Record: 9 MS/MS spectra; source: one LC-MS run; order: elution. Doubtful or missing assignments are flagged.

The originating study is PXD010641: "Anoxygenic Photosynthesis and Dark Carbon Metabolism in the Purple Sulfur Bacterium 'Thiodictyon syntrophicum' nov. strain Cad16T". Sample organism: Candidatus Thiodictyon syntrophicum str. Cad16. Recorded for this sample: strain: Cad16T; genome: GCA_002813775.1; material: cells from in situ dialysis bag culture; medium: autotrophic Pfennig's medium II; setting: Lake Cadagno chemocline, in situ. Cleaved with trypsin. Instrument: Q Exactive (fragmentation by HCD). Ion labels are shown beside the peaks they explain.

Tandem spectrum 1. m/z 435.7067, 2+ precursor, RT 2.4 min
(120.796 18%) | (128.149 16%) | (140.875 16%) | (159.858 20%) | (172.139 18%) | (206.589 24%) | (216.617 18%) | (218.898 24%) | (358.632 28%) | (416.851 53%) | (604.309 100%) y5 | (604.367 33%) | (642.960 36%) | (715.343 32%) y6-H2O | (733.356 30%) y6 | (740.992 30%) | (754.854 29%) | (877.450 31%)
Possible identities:
1. HETEQAR	65%
2. something unlisted	35%
Neutral mass: 869.399 Da

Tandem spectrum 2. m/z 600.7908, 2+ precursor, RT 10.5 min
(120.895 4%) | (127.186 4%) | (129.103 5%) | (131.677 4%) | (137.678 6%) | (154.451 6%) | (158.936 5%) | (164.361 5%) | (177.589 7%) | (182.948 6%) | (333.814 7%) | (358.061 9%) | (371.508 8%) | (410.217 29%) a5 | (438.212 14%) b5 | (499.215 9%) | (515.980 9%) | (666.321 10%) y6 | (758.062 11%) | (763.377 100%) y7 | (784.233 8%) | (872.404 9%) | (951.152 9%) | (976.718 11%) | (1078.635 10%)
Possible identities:
1. GTAAHPAGEFSR	60%
2. something unlisted	40%
Neutral mass: 1199.567 Da

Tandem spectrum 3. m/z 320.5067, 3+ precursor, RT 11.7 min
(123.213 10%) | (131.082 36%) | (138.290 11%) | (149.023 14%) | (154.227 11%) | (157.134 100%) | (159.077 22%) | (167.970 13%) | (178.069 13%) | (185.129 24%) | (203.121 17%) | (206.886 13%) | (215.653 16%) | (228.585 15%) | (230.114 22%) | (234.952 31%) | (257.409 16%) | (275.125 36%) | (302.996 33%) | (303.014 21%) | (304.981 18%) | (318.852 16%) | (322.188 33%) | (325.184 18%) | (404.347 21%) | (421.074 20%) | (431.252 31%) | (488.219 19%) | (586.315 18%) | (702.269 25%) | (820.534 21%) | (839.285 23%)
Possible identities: unknown
Neutral mass: 958.498 Da

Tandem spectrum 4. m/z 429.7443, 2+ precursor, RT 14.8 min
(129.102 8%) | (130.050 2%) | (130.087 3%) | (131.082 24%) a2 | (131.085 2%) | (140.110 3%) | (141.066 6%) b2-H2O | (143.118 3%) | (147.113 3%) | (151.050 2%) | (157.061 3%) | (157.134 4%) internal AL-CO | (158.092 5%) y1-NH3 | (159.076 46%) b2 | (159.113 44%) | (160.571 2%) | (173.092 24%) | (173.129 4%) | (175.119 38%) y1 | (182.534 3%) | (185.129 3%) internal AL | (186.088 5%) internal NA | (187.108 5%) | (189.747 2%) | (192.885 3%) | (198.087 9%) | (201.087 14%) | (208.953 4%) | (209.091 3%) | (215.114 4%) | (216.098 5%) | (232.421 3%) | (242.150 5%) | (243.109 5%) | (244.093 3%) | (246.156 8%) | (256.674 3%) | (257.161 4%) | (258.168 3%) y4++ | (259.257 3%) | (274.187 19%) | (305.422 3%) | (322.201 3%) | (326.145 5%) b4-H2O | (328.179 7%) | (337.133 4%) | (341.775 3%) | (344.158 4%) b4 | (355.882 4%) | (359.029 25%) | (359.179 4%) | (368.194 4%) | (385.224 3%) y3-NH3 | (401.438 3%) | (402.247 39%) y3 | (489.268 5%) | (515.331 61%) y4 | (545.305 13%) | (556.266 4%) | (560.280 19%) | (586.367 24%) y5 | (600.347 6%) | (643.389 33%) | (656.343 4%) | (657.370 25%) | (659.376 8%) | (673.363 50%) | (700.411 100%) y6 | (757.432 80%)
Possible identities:
1. ASNALNLR	30%
2. ASNLANLR	10%
3. something unlisted	60%
Neutral mass: 857.474 Da

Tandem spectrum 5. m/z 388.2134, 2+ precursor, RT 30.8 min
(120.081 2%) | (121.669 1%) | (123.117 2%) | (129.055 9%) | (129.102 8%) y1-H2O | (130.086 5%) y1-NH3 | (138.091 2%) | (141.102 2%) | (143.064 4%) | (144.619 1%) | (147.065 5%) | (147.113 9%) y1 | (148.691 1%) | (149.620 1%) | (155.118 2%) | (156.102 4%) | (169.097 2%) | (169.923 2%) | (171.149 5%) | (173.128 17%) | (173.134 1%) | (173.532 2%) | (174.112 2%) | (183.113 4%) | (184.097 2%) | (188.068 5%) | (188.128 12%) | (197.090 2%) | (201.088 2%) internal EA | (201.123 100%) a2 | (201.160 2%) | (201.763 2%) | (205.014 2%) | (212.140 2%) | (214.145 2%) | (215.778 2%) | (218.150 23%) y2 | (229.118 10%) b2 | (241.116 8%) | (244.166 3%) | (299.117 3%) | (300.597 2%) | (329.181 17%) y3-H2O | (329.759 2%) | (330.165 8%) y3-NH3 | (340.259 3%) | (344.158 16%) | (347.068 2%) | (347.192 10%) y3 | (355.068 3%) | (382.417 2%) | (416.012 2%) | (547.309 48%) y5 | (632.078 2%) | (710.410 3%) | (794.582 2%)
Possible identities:
1. DLSIEAK	55%
2. something unlisted	45%
Neutral mass: 774.412 Da

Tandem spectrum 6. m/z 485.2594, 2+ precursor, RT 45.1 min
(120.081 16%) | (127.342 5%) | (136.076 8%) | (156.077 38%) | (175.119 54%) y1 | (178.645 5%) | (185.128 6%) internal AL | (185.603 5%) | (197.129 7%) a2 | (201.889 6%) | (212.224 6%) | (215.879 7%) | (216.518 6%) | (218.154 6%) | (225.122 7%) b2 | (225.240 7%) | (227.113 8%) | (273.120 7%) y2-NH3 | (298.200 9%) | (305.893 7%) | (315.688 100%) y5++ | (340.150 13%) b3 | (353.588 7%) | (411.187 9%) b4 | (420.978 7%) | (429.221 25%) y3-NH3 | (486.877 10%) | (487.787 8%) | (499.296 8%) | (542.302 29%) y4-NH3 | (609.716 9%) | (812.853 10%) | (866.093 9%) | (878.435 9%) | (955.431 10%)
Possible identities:
1. [Gln->pyro-Glu]-QLDALRDR	65%
2. something unlisted	35%
Neutral mass: 968.504 Da

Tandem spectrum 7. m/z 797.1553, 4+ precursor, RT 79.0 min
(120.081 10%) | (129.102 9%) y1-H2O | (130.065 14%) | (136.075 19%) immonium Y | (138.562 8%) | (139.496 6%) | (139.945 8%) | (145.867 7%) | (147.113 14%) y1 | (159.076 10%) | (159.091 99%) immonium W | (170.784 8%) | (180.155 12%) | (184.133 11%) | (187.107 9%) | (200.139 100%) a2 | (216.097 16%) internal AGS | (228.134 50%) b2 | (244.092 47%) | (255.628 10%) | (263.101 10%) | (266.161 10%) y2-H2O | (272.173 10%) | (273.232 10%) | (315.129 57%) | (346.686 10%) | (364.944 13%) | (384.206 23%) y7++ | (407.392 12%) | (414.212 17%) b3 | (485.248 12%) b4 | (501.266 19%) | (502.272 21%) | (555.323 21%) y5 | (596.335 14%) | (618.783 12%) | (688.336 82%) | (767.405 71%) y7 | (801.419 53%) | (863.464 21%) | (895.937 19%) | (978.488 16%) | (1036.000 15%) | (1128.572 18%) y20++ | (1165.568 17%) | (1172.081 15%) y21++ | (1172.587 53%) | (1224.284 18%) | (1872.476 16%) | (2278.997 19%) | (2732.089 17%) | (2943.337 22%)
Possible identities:
1. NIWAGSTISPGLLRPEYVGYEDPDGTLHK	90%
Monoisotopic mass: 3184.5829 Da
Precursor error: +2.9 ppm
Bond coverage: 8 of 28
Protein: Glycosyl hydrolase family 57 (THSYN_32380, A0A2K8UKB9)
Protein's organism: Candidatus Thiodictyon
Neutral mass: 3184.592 Da
Order not shown by the fragments: N1-I2, G5-I8, P10-D22, P23-D24, G25-H28

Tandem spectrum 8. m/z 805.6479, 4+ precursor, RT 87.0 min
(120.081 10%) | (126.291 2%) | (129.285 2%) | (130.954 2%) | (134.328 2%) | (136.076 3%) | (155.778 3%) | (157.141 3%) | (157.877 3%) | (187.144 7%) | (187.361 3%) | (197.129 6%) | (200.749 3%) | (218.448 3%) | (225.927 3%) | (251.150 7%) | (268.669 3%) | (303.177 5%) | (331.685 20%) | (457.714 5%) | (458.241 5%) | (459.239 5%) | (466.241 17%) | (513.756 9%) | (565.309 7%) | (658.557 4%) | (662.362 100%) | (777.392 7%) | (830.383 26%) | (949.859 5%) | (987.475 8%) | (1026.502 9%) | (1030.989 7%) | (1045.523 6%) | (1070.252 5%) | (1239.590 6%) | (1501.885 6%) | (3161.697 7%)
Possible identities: no confident match
Neutral mass: 3218.562 Da

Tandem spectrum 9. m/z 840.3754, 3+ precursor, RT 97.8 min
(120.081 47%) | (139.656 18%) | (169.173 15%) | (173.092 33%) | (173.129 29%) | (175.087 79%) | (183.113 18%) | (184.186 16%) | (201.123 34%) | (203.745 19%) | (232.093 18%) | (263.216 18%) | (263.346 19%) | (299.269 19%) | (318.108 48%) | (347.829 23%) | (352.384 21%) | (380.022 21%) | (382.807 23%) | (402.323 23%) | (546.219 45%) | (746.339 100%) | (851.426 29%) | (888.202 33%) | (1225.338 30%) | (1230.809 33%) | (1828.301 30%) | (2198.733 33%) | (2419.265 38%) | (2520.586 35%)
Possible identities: not identified
Neutral mass: 2518.104 Da